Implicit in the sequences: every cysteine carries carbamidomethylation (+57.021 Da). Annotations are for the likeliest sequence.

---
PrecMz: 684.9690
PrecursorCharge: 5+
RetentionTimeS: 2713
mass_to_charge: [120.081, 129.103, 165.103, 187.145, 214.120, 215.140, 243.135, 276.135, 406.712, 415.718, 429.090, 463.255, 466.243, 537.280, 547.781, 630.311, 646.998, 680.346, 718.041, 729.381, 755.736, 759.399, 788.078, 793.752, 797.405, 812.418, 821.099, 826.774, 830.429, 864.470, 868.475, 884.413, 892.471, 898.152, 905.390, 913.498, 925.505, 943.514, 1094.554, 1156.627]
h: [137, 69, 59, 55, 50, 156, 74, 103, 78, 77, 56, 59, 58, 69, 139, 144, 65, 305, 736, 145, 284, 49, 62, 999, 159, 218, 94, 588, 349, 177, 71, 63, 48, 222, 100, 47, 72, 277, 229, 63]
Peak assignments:
466.243 y3 +YQR
537.280 y4 +A
868.475 y7 +IAF
680.346 y17^3+
718.041 y18^3+ +L
755.736 y19^3+ +I
793.752 y20^3+ +N
826.774 y21^3+ +V
864.470 y22^3+ +I
898.152 y23^3+ +T
630.311 b6
729.381 b7 +V
830.429 b8 +T
415.718 b8^2+
943.514 b9 +I
1156.627 b11 +VN
812.418 b8-18
406.712 b8-18^2+
925.505 b9-18
463.255 b9-18^2+
187.145 int(TI-28)
214.120 int(VN)
215.140 int(TI)
120.081 imm F
Top hit: TKGVDEVTIVNILTNRSNAQRQDIAFAYQR, 90%
Formula: C147H242N46O48 | Theoretical neutral mass: 3419.7910 Da | From protein: Annexin A2 (ANXA2, P07355) | Taxon: Homo sapiens

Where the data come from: Species: Homo sapiens. The protease used was trypsin. Fragmentation technique: HCD.